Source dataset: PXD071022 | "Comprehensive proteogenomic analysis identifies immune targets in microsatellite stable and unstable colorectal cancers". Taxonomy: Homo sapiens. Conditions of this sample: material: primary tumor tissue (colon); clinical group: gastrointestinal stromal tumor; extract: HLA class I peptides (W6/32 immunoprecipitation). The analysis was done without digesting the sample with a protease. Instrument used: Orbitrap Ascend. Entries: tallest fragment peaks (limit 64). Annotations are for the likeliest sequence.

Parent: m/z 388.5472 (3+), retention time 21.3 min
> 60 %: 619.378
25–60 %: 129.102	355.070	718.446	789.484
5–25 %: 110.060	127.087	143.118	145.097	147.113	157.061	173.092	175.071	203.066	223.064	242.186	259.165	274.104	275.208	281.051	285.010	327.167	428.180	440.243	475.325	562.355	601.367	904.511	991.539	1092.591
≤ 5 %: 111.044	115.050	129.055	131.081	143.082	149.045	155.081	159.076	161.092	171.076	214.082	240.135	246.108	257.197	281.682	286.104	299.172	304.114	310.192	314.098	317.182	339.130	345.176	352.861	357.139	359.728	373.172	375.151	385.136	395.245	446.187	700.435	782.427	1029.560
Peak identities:
129.102 y1-H2O
145.097 a2
147.113 y1
155.081 b2-H2O
157.061 int SS-H2O
173.092 b2
175.071 int SS
203.066 int SD
242.186 int LK
257.197 y2-H2O
274.104 int SDA
275.208 y2
281.682 y5^2+
286.104 int TSD-H2O
304.114 int TSD
310.192 y6^2+
345.176 int GSSL
357.139 b4-H2O
359.728 y7^2+
373.172 int SDAV
375.151 b4
395.245 y8^2+
428.180 b5-H2O
446.187 b5
475.325 y4
562.355 y5
601.367 y6-H2O
619.378 y6
700.435 y7-H2O
718.446 y7
789.484 y8
904.511 y9
991.539 y10
1092.591 y11
Possible peptides:
- ATSDAVGSSLKK - 99%
Elemental formula: C48H86N14O19
Theoretical neutral mass: 1162.6194 Da
Mass error: +0.3 ppm
Share of listed intensity explained: 73%
Source protein: SET-binding protein (SETBP1, Q9Y6X0)
Protein positions: 1386-1397
Taxon: Homo sapiens